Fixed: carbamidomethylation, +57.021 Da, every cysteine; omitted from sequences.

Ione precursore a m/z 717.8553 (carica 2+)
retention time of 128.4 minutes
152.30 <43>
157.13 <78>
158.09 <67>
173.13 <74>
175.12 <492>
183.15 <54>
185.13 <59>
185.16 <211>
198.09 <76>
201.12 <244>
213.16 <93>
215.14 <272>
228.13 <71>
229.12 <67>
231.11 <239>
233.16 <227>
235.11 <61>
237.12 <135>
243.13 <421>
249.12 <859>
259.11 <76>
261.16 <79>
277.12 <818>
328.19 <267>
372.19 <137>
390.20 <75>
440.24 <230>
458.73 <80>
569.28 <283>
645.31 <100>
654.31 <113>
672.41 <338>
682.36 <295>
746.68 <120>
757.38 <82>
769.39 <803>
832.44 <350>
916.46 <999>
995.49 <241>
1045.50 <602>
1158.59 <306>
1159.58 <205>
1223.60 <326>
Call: EFLEFSLEQHR
Certainty: 0.99
Stretches of unproven order: E1-F2, Q9-H10
Explained peaks:
152.30 <43> [unknown]
157.13 <78> [unknown]
158.09 <67> [y1-NH3]
173.13 <74> [int SL-CO]
175.12 <492> [y1]
183.15 <54> [unknown]
185.13 <59> [unknown]
185.16 <211> [unknown]
198.09 <76> [unknown]
201.12 <244> [int SL]
213.16 <93> [unknown]
215.14 <272> [int LE-CO]
228.13 <71> [unknown]
229.12 <67> [unknown]
231.11 <239> [unknown]
233.16 <227> [int FL-CO]
235.11 <61> [unknown]
237.12 <135> [unknown]
243.13 <421> [int LE]
249.12 <859> [a2]
259.11 <76> [b2-H2O]
261.16 <79> [int FL]
277.12 <818> [b2]
328.19 <267> [unknown]
372.19 <137> [b3-H2O]
390.20 <75> [b3]
440.24 <230> [y3]
458.73 <80> [y7^2]
569.28 <283> [y4]
645.31 <100> [unknown]
654.31 <113> [unknown]
672.41 <338> [unknown]
682.36 <295> [y5]
746.68 <120> [unknown]
757.38 <82> [unknown]
769.39 <803> [y6]
832.44 <350> [unknown]
916.46 <999> [y7]
995.49 <241> [unknown]
1045.50 <602> [y8]
1158.59 <306> [y9]
1159.58 <205> [unknown]
1223.60 <326> [unknown]

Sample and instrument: Sample conditions: organism: marine phytoplankton community (marine metagenome); material: seawater particulate biomass on GFF filter; setting: coastal Antarctic surface ocean, shipboard incubation. The digestion used trypsin. Acquisition was done on Orbitrap Fusion.